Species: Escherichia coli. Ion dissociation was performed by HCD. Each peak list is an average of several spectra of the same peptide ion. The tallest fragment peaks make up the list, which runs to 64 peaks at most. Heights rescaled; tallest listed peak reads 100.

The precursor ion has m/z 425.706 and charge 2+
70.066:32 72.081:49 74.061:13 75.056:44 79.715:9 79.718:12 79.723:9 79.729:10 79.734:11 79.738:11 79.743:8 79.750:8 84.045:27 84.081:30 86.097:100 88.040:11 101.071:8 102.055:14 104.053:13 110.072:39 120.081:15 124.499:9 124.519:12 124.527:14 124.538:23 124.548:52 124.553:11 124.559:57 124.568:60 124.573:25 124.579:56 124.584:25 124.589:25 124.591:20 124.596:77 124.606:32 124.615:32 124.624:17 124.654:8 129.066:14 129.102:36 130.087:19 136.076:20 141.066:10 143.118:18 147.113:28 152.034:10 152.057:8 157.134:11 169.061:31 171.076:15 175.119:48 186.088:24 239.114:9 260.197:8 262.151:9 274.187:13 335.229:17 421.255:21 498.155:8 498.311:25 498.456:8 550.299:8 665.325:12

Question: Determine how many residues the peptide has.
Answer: 7 amino acid residues.

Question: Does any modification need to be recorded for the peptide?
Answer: None.

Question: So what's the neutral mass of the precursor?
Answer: Taking the proton mass 1.00728 off the m/z and then multiplying by 2 gives 849.397 Da.

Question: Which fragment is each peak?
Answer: Imm-V (72.081), Imm-E-18 (84.045), Imm-D (88.040), Imm-Q (101.071), Imm-E (102.055), Imm-F (120.081), b2-17 (169.061), y1 (175.119), b2 (186.088), y2 (274.187), y3 (421.255), y4 (550.299), y5 (665.325)

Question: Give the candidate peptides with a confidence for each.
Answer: GQDEFVR
Confidence in the match: confident, 99%
Not ruled out: none in contention

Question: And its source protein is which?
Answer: Biotin sulfoxide reductase (bisC, P20099), residues 78 to 84.

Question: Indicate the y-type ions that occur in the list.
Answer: y1, y2, y3, y4 and y5.

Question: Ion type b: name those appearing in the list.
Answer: b2.